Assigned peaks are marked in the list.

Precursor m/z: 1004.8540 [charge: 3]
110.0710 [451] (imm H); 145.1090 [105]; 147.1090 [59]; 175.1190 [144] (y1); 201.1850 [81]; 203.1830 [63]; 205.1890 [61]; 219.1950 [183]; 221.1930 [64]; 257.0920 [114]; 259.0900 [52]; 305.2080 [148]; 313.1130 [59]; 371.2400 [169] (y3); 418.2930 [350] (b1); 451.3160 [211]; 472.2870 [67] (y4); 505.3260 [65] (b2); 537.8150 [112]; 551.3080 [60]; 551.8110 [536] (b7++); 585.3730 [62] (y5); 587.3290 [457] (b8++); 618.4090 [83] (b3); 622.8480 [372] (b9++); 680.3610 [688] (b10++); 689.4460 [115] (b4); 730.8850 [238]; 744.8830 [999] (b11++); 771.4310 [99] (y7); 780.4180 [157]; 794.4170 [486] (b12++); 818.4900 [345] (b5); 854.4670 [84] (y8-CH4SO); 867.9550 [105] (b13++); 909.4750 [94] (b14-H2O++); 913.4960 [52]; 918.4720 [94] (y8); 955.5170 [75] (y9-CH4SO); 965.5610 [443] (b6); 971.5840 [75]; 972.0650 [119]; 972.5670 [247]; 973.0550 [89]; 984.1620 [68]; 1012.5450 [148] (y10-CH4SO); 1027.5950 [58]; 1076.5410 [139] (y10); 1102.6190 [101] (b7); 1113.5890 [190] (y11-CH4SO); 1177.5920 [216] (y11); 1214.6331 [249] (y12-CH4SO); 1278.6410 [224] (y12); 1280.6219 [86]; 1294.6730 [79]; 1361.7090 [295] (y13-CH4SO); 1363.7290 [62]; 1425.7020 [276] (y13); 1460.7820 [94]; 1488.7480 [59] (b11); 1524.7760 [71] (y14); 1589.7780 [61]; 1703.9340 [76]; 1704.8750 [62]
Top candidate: [+304.2054]-ISLAEFHAADEVFTTGTM[+15.9949]GELTPVR
Posterior probability: 99%
PTMs: an iTRAQ 8-plex tag on the N-terminus and oxidation on M18 | Formula: C126[13C]7H210N33[15N]O43S | Monoisotopic mass: 3011.5217 Da | Error: +6.1 ppm | Explained intensity: 74% | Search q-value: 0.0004 | From protein: Branched-chain amino acid aminotransferase (PHATRDRAFT_50806, B7FUI1) | Species: Phaeodactylum tricornutum | Precursor neutral mass: 3011.540 Da | Order taken from the database: G16-T17, G19-E20, P23-V24

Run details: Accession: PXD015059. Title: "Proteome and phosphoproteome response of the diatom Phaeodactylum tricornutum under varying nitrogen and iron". Species of origin: Phaeodactylum tricornutum. Sample details: material: cells. Protein digestion was performed with trypsin. Spectra from LTQ Orbitrap Velos.